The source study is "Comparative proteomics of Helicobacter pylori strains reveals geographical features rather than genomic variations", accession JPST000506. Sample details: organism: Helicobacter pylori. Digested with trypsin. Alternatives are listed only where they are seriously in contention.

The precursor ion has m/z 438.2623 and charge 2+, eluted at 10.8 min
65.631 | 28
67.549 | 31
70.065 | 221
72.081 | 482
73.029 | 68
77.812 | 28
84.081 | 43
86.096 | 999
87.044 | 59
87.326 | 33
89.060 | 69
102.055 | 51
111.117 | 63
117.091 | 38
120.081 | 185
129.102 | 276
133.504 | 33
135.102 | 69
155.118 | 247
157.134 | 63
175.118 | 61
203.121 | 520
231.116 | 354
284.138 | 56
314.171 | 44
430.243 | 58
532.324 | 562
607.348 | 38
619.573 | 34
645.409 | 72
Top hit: VMIPFLR (0.80)
Fragment ions:
- 86.096: immonium L/I
- 532.324: y(4)
- 203.121: a(2)
- 72.081: immonium V
- 231.116: b(2)
- 70.065: immonium P
- 120.081: immonium F
- 645.409: y(5)
- 175.118: y(1)